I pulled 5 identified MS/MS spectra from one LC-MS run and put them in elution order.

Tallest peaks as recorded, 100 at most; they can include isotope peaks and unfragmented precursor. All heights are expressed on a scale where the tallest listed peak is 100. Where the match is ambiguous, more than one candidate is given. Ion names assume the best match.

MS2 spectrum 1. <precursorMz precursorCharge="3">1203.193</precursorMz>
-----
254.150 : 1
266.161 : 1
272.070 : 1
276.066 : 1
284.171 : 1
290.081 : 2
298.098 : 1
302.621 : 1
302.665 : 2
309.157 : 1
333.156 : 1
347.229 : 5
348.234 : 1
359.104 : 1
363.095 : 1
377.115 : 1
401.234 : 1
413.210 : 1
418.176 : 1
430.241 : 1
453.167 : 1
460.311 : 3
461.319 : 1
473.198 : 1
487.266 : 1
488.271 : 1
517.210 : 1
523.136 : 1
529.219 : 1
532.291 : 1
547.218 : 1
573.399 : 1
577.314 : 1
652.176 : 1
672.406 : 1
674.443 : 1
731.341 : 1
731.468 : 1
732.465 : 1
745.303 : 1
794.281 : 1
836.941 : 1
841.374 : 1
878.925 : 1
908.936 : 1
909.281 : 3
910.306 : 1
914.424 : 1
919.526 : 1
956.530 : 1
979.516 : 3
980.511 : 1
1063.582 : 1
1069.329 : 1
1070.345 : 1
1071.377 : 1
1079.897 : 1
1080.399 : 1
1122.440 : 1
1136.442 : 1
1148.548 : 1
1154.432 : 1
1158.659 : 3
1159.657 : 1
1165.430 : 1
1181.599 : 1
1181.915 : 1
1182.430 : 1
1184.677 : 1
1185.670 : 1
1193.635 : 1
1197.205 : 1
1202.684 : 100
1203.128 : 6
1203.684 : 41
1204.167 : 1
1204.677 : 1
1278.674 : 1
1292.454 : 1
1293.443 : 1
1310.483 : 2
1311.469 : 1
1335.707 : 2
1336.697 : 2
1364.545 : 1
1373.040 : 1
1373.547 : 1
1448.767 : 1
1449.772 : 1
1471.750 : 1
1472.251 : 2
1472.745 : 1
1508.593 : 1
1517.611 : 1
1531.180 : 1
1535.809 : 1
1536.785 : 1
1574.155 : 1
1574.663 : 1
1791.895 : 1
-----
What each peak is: 347.229 (y3), 460.311 (y4), 573.399 (y5), 674.443 (y6), 731.468 (y7), 919.526 (y9), 1063.582 (y11), 532.291 (y11²⁺), 1278.674 (y14), 1335.707 (y15), 1448.767 (y16), 1535.809 (y17), 836.941 (y18²⁺), 1148.548 (y23²⁺), 418.176 (b3), 547.218 (b4), 794.281 (b6), 1069.329 (b8), 1182.430 (b9), 1310.483 (b10), 1292.454 (b10-H2O), 1293.443 (b10-NH3), 1508.593 (b28-NH3²⁺), 1154.432 (a9), 333.156 (int. QGF), 359.104 (int. C[+57.0215]ES-H2O), 363.095 (int. SC[+57.0215]D), 377.115 (int. C[+57.0215]ES), 517.210 (int. DC[+57.0215]LQ), 348.234 (y3+i), 732.465 (y7+i), 1449.772 (y16+i)
Hits:
- KEC[+57.0215]ESC[+57.0215]DC[+57.0215]LQGFQMC[+57.0215]HSLGGGTGSGMGTLLISK at M+2 [90%]
Modifications: carbamidomethylation on C3, carbamidomethylation on C6, carbamidomethylation on C8 and carbamidomethylation on C15
Chemical formula: C145H237N43O52S6
Measured neutral mass: 3606.557 Da (M+2 peak)

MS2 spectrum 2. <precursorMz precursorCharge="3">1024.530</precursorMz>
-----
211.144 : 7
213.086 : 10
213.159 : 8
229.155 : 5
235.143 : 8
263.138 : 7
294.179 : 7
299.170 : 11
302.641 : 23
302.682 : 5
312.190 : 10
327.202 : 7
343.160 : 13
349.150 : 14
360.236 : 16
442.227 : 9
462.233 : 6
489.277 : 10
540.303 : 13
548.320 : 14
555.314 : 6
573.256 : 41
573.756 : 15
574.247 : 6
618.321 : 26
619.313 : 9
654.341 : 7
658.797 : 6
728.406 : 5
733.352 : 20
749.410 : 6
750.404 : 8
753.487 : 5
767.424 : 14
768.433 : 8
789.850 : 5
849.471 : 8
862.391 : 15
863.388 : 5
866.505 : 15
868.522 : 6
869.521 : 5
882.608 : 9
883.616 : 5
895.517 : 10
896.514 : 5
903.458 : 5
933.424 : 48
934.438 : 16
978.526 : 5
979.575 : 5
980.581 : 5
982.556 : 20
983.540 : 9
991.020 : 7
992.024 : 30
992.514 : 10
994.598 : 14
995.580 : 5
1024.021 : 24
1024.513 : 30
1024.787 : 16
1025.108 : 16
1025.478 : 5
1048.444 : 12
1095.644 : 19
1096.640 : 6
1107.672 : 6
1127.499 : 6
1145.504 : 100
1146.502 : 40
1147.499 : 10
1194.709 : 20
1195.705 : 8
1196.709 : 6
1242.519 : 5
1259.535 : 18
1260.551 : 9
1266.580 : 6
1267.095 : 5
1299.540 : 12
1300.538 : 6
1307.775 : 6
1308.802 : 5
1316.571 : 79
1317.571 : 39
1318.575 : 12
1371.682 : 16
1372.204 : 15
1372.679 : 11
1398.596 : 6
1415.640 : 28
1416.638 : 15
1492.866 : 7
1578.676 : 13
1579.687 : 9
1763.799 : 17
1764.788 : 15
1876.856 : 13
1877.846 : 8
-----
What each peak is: 360.236 (y3), 489.277 (y4), 618.321 (y5), 733.352 (y6), 862.391 (y7), 933.424 (y8), 1048.444 (y9), 1145.504 (y10), 573.256 (y10²⁺), 1259.535 (y11), 1316.571 (y12), 658.797 (y12²⁺), 1415.640 (y13), 1578.676 (y14), 789.850 (y14²⁺), 1763.799 (y16), 1876.856 (y17), 1371.682 (y25²⁺), 753.487 (b7), 868.522 (b8), 982.556 (b9), 1095.644 (b10), 548.320 (b10²⁺), 1194.709 (b11), 1307.775 (b12), 1492.866 (b14), 1127.499 (y10-H2O), 1242.519 (y11-NH3), 1299.540 (y12-NH3), 1398.596 (y13-NH3), 312.190 (b3-NH3), 211.144 (int. PL), 213.086 (int. PD), 213.159 (int. LV), 235.143 (int. YV-CO), 263.138 (int. YV), 299.170 (int. IGQ), 327.202 (int. NLV), 343.160 (int. LDN), 349.150 (int. GQY), 442.227 (int. DNLV), 462.233 (int. IGQY), 540.303 (int. PLTLD), 654.341 (int. PLTLDN), 573.756 (y10²⁺+i), 863.388 (y7+i), 869.521 (b8+i), 1096.640 (b10+i), 1146.502 (y10+i), 1147.499 (y10+2i), 1195.705 (b11+i), 1196.709 (b11+2i), 1300.538 (y12-NH3+i), 1317.571 (y12+i), 1318.575 (y12+2i), 1416.638 (y13+i), 1579.687 (y14+i), 1764.788 (y16+i), 1877.846 (y17+i)
Hits:
- SIKPLTLDNLVIGQYVGNPDAEDEEGKR at M+1 [99%]
Modifications: none
Chemical formula: C133H216N36O47
Measured neutral mass: 3070.568 Da (M+1 peak)

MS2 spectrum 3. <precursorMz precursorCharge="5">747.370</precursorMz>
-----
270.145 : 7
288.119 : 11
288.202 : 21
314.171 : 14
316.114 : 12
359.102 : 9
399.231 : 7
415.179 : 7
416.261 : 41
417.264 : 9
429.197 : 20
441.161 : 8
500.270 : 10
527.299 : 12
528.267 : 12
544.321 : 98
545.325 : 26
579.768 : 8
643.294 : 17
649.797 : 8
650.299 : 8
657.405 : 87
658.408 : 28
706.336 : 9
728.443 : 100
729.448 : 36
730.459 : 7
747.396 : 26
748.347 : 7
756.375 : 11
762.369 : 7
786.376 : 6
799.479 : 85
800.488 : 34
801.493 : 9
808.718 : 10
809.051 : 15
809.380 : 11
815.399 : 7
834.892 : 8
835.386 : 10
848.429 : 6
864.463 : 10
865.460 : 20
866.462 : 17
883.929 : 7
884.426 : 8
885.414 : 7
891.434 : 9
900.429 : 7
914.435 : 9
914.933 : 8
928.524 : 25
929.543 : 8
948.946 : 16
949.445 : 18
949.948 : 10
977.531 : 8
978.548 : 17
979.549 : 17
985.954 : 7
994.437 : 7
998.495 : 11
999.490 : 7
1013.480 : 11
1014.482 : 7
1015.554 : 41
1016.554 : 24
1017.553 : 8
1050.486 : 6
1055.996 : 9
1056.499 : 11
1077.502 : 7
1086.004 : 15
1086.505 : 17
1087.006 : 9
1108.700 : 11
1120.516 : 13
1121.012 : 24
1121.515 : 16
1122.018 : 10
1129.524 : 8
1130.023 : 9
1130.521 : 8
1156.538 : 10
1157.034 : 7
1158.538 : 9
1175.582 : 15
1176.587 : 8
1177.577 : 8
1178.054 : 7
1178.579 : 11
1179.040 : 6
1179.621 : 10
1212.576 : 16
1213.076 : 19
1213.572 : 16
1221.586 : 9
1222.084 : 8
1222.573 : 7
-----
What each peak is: 288.202 (y2), 416.261 (y3), 544.321 (y4), 657.405 (y5), 728.443 (y6), 799.479 (y7), 928.524 (y8), 1015.554 (y9), 1175.582 (y10), 314.171 (b3), 429.197 (b4), 528.267 (b5), 643.294 (b6), 756.375 (b7), 885.414 (b8), 1013.480 (b9), 1086.004 (b21²⁺), 1178.054 (b23²⁺), 1221.586 (b24²⁺), 399.231 (y3-NH3), 527.299 (y4-NH3), 1212.576 (b24-H2O²⁺), 500.270 (a5), 288.119 (int. SEA), 316.114 (int. AED), 417.264 (y3+i), 545.325 (y4+i), 658.408 (y5+i), 729.448 (y6+i), 800.488 (y7+i), 801.493 (y7+2i), 1014.482 (b9+i), 1016.554 (y9+i), 1017.553 (y9+2i), 1086.505 (b21²⁺+i), 1087.006 (b21²⁺+2i), 1176.587 (y10+i), 1213.076 (b24-H2O²⁺+i), 1213.572 (b24-H2O²⁺+2i), 1222.084 (b24²⁺+i)
Hits:
- LAEDVDLEQIANDAHGHVGADLASLC[+57.0215]SEAALQQIR at M+3 [99%]
Modifications: carbamidomethylation on C26
Chemical formula: C156H253N47O57S
Measured neutral mass: 3731.814 Da (M+3 peak)

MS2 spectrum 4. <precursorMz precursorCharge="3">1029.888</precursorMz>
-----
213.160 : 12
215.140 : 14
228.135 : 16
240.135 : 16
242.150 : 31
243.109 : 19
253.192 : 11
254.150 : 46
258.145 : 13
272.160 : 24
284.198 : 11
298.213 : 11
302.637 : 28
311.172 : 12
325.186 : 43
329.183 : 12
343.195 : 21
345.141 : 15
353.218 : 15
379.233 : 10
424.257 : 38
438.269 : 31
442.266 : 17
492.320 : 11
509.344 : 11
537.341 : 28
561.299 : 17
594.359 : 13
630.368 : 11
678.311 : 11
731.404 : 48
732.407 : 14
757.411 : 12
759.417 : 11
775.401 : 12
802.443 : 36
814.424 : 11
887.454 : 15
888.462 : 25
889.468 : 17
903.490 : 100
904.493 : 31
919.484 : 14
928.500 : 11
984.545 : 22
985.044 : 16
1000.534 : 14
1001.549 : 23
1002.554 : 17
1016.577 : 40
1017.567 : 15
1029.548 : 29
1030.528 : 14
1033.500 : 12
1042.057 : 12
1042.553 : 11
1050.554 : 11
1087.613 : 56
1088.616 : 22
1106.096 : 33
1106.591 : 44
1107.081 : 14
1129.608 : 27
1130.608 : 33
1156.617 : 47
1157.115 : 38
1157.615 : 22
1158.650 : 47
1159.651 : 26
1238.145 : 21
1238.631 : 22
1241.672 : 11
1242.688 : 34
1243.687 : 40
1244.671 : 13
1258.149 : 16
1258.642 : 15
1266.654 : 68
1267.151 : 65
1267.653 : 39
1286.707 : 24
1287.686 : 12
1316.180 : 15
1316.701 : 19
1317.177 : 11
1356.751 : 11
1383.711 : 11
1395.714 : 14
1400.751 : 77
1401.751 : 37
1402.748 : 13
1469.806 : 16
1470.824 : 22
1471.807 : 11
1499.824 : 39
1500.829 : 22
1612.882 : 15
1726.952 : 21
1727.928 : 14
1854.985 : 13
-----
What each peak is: 561.299 (y4), 731.404 (y6), 802.443 (y7), 903.490 (y8), 1016.577 (y9), 1087.613 (y10), 1158.650 (y11), 1286.707 (y12), 1400.751 (y13), 1499.824 (y14), 1612.882 (y15), 1726.952 (y16), 1854.985 (y17), 984.545 (y18²⁺), 1042.057 (y19²⁺), 1106.096 (y21²⁺), 1156.617 (y22²⁺), 1238.145 (y23²⁺), 1266.654 (y24²⁺), 1316.180 (y25²⁺), 298.213 (b3), 258.145 (y2-H2O), 329.183 (y5-NH3²⁺), 1383.711 (y13-NH3), 919.484 (y17-NH3²⁺), 1258.149 (y24-NH3²⁺), 438.269 (b5-H2O), 537.341 (b6-H2O), 594.359 (b7-H2O), 1029.548 (precursor³⁺), 213.160 (int. LV), 215.140 (int. IT), 228.135 (int. NL), 242.150 (int. IQ), 243.109 (int. QN), 254.150 (int. LGT-H2O), 272.160 (int. LGT), 343.195 (int. ALGT), 345.141 (int. TGAD), 732.407 (y6+i), 904.493 (y8+i), 985.044 (y18²⁺+i), 1042.553 (y19²⁺+i), 1088.616 (y10+i), 1106.591 (y21²⁺+i), 1157.115 (y22²⁺+i), 1157.615 (y22²⁺+2i), 1159.651 (y11+i), 1258.642 (y24-NH3²⁺+i), 1267.151 (y24²⁺+i), 1267.653 (y24²⁺+2i), 1401.751 (y13+i), 1402.748 (y13+2i), 1500.829 (y14+i)
Hits:
- LALGTVGYTGADIQNLVNQAAITAGLREEK at M+1 [99%]
Modifications: none
Chemical formula: C134H224N38O45
Measured neutral mass: 3086.642 Da (M+1 peak)

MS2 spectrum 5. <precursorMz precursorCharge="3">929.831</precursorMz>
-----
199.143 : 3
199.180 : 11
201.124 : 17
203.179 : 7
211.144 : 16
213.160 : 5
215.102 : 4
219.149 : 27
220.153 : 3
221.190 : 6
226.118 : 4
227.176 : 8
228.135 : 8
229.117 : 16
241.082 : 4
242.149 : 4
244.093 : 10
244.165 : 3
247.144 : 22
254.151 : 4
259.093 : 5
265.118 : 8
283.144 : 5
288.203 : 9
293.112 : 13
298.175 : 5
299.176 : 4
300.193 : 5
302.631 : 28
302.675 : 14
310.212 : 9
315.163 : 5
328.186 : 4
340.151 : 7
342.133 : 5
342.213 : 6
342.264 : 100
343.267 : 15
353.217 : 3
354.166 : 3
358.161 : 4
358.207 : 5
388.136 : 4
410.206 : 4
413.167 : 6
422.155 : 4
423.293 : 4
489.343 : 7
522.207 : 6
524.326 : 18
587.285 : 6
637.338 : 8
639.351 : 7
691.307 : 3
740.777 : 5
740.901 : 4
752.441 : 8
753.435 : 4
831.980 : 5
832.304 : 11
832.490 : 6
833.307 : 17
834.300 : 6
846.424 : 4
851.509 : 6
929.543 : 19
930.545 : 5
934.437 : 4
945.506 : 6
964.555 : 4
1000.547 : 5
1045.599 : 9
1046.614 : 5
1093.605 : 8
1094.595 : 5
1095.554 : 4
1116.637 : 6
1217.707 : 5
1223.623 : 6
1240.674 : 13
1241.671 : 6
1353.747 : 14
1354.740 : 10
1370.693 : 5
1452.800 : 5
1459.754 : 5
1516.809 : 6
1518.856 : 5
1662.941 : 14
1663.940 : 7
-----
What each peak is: 288.203 (y2), 524.326 (y4), 639.351 (y5), 752.441 (y6), 851.509 (y7), 1093.605 (y9), 1240.674 (y10), 1353.747 (y11), 1452.800 (y12), 1662.941 (y14), 831.980 (y14²⁺), 247.144 (b2), 410.206 (b3), 254.151 (y4-NH3²⁺), 1223.623 (y10-NH3), 219.149 (a2), 310.212 (int. VPL), 328.186 (int. LDV), 340.151 (int. ELD-H2O), 358.161 (int. ELD), 388.136 (int. EEE), 422.155 (int. YEE), 423.293 (int. PLVL), 220.153 (a2+i), 1241.671 (y10+i), 1354.740 (y11+i), 1663.940 (y14+i)
Hits:
- VFYEEELDVPLVLFNQVLDHVLR at M+1 [99%]
Modifications: none
Chemical formula: C131H200N30O37
Measured neutral mass: 2786.471 Da (M+1 peak)

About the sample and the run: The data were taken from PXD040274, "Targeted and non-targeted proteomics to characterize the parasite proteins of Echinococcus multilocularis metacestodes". The sample was sourced from Echinococcus multilocularis. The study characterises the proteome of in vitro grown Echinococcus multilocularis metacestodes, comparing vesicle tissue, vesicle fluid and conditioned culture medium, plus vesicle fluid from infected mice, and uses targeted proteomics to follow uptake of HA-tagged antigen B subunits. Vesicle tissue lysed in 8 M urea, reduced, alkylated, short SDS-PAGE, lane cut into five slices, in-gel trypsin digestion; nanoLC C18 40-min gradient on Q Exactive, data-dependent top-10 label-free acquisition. Recorded for this sample: material: metacestode vesicle tissue; method: nanoLC C18, Q Exactive, data-dependent label-free. The sample was digested using trypsin. Fragmentation was carried out by HCD.